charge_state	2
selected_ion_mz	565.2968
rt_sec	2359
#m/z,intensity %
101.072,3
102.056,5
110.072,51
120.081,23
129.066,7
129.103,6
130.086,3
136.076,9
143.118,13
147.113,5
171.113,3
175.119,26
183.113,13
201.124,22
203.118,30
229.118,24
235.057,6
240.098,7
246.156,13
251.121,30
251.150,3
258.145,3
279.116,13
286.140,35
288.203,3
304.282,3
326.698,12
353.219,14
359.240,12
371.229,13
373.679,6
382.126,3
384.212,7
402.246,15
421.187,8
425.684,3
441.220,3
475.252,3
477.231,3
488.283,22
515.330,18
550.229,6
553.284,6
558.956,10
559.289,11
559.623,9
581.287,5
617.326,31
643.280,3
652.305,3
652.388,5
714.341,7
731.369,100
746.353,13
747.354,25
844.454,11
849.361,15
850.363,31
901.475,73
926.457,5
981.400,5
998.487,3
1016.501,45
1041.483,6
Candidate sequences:
#1 LN[+0.9840]GLNEEIAR [99%]
Molecular formula: C47H80N14O18
Calculated mass: 1128.5775 Da
Precursor mass error: +1.4 ppm
Bonds covered: 9 of 9
Precursor neutral mass: 1128.579 Da
Order taken from the database: none
Peak identities: y6 731.369, y8 901.475, y9 1016.501, b3 286.140, y5 617.326, y1 175.119, b2 229.118, y4 488.283, a2 201.124, internal GL-28 143.118, y2 246.156, y3 359.240, y7 844.454, y6-17 714.341, imm. E 102.056, internal GL 171.113, y9-18 998.487, a3 258.145

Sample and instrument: Species of origin: Homo sapiens. Recorded for this sample: strain: U2OS; material: cells; method: Q Exactive HF; fraction: F1. The digest was prepared with trypsin. Fragmented by HCD.